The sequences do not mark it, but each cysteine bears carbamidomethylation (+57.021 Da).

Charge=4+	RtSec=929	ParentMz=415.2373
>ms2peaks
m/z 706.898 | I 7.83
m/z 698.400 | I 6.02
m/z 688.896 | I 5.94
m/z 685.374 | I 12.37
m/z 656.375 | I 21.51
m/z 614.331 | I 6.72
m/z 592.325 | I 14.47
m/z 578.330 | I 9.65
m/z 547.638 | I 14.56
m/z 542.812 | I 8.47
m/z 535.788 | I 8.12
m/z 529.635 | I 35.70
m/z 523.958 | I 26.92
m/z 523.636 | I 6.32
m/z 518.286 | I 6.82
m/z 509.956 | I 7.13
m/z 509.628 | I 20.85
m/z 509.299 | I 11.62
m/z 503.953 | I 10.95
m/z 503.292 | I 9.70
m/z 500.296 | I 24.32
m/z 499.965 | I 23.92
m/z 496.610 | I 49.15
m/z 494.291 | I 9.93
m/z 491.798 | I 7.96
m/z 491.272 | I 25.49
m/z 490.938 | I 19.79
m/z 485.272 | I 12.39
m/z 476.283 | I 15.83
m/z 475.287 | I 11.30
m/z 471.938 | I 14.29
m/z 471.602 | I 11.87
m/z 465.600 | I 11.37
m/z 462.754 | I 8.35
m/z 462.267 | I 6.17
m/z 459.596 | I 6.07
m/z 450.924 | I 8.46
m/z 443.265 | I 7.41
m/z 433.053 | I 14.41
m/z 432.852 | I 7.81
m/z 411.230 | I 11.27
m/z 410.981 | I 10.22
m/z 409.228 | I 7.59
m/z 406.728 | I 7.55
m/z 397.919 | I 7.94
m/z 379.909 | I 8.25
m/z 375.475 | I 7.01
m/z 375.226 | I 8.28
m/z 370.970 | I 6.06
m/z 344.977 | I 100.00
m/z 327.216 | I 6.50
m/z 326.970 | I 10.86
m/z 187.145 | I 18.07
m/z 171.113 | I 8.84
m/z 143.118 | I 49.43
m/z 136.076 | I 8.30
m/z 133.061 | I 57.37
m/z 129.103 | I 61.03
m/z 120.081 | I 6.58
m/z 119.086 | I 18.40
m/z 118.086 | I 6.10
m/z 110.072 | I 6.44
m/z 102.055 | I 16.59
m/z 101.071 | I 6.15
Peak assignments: y1 +N (133.061), y4 +KTL (475.287), y12^3 (496.610), y13^3 +V (529.635), b2 +AV (171.113), b3 +R (327.216), b6 +TQE (685.374), b9^2 +KEQ (535.788), b10^2 +I (592.325), b11^2 +K (656.375), b12^2 +T (706.898), b12^3 (471.602), b13^3 +L (509.299), y9-18^2 (542.812), b4-17 (411.230), b8-18^2 (462.754), a2 (143.118), precursor-17^4 (410.981), imm. Q (101.071), imm. E (102.055), b12^3 M+1 (471.938), b13^3 M+1 (509.628)
Possible peptides:
- AVRTQEKEQIKTLN [0.99]
Modified residues: none | Calculated mass: 1656.9159 Da | Mass error: +2.5 ppm | Matched intensity: 40% | Neutral mass: 1656.920 Da | Order not shown by the fragments: T4-E6, K7-Q9

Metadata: The sample was prepared from Homo sapiens. Conditions of this sample: genotype: CPE knockout. No enzymatic digestion preceded the measurement of these peptides. Which instrument? Orbitrap Exploris 480.